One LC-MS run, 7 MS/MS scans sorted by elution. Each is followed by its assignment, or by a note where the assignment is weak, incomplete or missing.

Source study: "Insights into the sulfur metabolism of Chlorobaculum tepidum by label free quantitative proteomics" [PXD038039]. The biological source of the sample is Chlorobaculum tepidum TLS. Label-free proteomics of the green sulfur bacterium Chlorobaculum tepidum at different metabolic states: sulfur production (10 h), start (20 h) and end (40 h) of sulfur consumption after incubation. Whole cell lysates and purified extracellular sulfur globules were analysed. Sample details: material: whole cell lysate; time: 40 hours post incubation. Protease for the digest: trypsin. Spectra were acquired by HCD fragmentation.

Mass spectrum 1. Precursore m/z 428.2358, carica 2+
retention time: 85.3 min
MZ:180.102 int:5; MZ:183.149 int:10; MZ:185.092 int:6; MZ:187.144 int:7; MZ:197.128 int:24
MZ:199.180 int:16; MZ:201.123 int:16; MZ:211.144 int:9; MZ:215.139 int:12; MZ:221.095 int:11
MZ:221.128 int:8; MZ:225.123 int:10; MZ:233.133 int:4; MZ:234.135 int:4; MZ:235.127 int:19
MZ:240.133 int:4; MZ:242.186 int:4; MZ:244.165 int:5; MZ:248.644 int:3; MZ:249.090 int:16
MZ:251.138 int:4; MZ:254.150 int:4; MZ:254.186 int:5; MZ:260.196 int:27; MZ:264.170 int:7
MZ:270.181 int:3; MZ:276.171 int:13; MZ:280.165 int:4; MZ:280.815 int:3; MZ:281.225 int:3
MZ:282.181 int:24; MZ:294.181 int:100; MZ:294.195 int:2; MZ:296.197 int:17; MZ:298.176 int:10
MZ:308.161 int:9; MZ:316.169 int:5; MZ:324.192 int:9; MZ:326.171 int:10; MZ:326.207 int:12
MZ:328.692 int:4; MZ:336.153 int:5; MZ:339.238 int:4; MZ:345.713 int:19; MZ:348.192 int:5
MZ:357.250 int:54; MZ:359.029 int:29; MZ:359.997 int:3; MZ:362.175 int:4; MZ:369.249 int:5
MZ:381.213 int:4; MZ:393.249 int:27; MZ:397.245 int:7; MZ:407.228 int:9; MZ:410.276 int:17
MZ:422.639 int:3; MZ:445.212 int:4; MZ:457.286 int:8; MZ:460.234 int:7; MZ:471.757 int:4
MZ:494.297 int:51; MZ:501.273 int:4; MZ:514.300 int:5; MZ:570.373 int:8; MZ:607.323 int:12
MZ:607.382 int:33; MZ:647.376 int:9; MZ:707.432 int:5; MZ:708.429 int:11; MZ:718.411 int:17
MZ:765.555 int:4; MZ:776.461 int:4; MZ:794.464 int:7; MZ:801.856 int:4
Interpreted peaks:
y2 +FK	294.181
y3 +V	393.249
y4 +T	494.297
y5 +L	607.382
y6 +T	708.429
b2 +M(+15.99)T	249.090
b3 +L	362.175
y2-H2O	276.171
y6-H2O++	345.713
b2-CH4SO	185.092
b3-CH4SO	298.176
b4-H2O	445.212
a2	221.095
int. TVF	348.192
Call: M(+15.99)TLTVFK [very high, 99%]
Molecular formula: C39H66N8O11S
Theoretical neutral mass: 854.4572 Da
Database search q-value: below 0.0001
Protein: Aconitate hydratase B (acn, Q8KEY9)

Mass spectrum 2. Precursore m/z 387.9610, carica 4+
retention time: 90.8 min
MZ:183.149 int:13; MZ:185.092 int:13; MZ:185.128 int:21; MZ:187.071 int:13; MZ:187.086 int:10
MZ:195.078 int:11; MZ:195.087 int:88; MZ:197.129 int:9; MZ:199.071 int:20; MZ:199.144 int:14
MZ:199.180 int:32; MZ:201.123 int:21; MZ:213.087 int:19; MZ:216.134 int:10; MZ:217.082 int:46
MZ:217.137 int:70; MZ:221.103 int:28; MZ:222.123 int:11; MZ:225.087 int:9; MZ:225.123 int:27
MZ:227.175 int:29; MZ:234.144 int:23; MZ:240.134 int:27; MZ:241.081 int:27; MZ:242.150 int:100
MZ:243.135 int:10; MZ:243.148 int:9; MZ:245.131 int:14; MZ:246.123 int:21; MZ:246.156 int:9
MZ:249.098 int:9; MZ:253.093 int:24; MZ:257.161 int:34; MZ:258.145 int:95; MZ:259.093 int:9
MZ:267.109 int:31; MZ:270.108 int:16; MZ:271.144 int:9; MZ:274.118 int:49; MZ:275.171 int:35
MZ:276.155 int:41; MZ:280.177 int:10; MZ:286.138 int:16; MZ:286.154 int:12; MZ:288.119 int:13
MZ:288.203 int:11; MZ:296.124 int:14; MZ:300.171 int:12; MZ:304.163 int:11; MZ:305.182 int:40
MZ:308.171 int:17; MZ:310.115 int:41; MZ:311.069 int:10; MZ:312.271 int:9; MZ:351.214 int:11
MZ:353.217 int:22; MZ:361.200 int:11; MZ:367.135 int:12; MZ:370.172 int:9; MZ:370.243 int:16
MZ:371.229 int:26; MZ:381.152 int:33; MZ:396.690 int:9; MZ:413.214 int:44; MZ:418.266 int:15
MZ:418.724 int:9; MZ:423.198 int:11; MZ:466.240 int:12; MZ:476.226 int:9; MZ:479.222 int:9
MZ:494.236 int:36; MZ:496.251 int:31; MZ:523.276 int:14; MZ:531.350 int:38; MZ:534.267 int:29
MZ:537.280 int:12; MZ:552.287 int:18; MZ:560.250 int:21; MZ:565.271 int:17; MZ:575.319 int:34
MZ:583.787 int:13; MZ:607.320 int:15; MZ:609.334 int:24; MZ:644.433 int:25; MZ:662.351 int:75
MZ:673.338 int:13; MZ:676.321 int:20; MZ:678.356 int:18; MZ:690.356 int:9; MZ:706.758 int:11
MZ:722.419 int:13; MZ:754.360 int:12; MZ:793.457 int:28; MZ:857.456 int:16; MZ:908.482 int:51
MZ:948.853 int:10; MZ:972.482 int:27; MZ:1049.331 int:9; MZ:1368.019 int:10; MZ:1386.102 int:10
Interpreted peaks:
y2 +EK	276.155
y3 +H	413.214
y4 +M(+15.99)	560.250
y5 +L	673.338
y7 +AL	857.456
y8 +D	972.482
y10++ +GH	583.787
b2 +VV	199.144
y2-H2O	258.145
y4-CH4SO	496.251
y5-CH4SO	609.334
y6-CH4SO	722.419
y7-CH4SO	793.457
y8-CH4SO	908.482
Call: VVAIGHDALLM(+15.99)HEK [high, 90%]
Molecular formula: C68H113N19O20S
Theoretical neutral mass: 1547.8130 Da
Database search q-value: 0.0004
Protein: Cell shape-determining protein MreB (mreB-1, Q8KEY5)

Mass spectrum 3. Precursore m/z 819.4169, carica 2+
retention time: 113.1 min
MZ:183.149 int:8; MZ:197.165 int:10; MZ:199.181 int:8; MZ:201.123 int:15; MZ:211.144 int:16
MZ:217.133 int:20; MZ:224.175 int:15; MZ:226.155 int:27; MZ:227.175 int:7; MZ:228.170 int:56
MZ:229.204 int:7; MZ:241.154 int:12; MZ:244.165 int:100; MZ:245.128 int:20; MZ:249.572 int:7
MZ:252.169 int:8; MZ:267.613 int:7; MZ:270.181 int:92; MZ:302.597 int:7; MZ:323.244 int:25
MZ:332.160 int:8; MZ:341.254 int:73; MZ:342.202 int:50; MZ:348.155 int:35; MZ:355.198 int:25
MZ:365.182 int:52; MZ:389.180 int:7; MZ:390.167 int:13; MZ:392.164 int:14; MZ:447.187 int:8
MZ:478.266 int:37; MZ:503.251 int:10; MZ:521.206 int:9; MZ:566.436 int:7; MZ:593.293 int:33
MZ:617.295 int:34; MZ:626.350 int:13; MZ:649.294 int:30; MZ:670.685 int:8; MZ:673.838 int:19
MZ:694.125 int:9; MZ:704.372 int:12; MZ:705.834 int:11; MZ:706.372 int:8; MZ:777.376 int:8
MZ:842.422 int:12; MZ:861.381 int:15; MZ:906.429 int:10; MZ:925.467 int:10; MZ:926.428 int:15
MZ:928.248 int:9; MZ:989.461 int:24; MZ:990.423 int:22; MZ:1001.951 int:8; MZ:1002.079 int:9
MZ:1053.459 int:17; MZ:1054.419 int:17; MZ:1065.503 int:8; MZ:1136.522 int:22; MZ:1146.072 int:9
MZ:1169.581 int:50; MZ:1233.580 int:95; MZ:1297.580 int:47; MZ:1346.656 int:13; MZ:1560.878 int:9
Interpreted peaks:
y2 +PK	244.165
y7	777.376
y8 +E	906.429
y9 +M(+15.99)	1053.459
y11 +PF	1297.580
y11++	649.294
y12++ +L	705.834
b2 +VK	228.170
b3 +L	341.254
y2-H2O	226.155
y3-H2O	355.198
y6-CH4SO	626.350
y8-CH4SO	842.422
y9-CH4SO	989.461
y10-CH4SO	1136.522
y11-CH4SO	1233.580
y11-CH4SO++	617.295
y12-CH4SO	1346.656
y12-CH4SO++	673.838
b2-NH3	211.144
b3-H2O	323.244
int. PFM(+15.99)	392.164
int. M(+15.99)GLE	447.187
int. PFM(+15.99)E	521.206
Call: VKLPFM(+15.99)ESM(+15.99)GLEPK [high, 90%]
Molecular formula: C73H120N16O22S2
Theoretical neutral mass: 1636.8205 Da
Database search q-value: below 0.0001
Protein: arsenite-transporting ATPase (CT0980, Q8KDR5)

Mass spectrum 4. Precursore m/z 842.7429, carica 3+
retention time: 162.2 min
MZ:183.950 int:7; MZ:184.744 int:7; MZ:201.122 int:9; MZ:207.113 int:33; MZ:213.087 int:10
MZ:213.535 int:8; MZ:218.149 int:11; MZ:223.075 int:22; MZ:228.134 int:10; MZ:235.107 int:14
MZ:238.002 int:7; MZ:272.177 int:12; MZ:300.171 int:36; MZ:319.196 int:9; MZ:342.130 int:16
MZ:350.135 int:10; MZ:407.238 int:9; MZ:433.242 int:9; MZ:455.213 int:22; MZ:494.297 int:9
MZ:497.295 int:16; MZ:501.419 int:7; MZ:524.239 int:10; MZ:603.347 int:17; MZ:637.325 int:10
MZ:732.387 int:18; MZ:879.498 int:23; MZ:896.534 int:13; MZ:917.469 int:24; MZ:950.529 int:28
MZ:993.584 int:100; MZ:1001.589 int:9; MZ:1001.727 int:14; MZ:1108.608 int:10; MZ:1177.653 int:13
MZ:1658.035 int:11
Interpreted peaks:
y2 +AK	218.149
y3 +T	319.196
y4 +N	433.242
y6 +AV	603.347
y7 +E	732.387
y9 +GQ	917.469
b2 +LS	201.122
b5-H2O	524.239
b6-H2O	637.325
Call: LSPDELLFVVDSM(+15.99)M(+15.99)GQEAVNTAK [high, 90%]
Molecular formula: C108H176N26O39S2
Theoretical neutral mass: 2525.2029 Da
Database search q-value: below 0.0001
Protein: Signal recognition particle protein (ffh, Q8KD87)

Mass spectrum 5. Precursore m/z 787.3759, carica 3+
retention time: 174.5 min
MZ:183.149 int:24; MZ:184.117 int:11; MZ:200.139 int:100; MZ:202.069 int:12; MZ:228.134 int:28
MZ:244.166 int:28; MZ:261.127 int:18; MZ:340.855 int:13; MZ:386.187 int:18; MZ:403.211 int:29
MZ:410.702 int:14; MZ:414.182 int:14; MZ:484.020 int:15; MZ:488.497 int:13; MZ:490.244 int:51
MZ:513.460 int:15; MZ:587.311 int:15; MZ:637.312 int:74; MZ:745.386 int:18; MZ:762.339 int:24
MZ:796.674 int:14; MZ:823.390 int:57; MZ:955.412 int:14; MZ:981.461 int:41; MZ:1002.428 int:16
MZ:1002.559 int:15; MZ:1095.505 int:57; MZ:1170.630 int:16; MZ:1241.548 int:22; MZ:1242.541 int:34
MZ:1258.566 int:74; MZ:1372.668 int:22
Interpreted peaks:
y3 +PMR	403.211
y4 +S	490.244
y5 +F	637.312
y6 +W	823.390
y8 +GT	981.461
y9 +N	1095.505
y10 +Y	1258.566
b2 +NI	228.134
b7	762.339
y3-NH3	386.187
y10-NH3	1241.548
a2	200.139
Call: NIGQDYANLIYNGTWFSPMR [high, 90%]
Molecular formula: C107H154N28O31S
Theoretical neutral mass: 2359.1056 Da
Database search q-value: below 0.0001
Protein: Argininosuccinate synthase (argG, Q8KDE0)

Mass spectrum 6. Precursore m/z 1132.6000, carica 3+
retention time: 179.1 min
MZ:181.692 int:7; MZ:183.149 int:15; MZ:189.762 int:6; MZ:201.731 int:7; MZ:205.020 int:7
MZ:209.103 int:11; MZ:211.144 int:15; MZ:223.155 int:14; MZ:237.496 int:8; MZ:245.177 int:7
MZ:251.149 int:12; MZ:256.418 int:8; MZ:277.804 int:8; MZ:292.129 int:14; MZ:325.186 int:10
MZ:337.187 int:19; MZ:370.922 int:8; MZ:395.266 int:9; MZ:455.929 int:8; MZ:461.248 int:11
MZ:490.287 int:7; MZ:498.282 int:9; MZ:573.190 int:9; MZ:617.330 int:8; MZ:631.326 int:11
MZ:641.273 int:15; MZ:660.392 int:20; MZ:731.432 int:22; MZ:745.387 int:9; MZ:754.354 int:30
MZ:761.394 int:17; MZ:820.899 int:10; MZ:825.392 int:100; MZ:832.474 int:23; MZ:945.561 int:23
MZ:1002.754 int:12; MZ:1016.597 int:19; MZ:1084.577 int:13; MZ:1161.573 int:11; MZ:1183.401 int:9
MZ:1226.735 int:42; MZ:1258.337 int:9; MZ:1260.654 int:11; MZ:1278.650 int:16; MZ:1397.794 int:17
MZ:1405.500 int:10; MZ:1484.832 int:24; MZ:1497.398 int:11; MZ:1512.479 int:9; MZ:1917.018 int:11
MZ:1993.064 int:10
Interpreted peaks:
y4	490.287
y6 +GL	660.392
y7 +A	731.432
y8 +T	832.474
y9 +L	945.561
y10 +A	1016.597
y12 +PL	1226.735
y14 +GN	1397.794
y15 +S	1484.832
b2 +HI	251.149
b5 +M(+15.99)EN	641.273
b6 +I	754.354
b7 +A	825.392
b12	1278.650
b7-CH4SO	761.394
b11-H2O	1161.573
a2	223.155
int. PL-CO	183.149
int. PL	211.144
int. YQ	292.129
int. NPL	325.186
int. IAPL	395.266
int. PLGSVY	617.330
Call: HIM(+15.99)ENIAPLGSVYQAGTLSGNPLALTAGLETLK [high, 90%]
Molecular formula: C150H247N39O48S
Theoretical neutral mass: 3394.7806 Da
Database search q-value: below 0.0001
Protein: Glutamate-1-semialdehyde 2,1-aminomutase (hemL, Q8KAQ7)

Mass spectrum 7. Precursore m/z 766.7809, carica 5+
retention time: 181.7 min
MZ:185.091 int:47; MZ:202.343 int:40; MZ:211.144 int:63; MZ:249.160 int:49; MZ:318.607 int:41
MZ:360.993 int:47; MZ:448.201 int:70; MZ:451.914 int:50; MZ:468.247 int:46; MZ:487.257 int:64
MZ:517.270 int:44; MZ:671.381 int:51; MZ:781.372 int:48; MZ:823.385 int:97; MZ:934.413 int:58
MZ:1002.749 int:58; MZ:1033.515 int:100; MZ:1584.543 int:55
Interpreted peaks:
y4	448.201
y7 +EFV	823.385
y9 +PL	1033.515
y9++	517.270
int. PLEF	487.257
Call: EM(+15.99)PAREEEIHNAKEEGIEFLLLTTPLEFVGDEK [low, 60%]; or something else [low, 40%]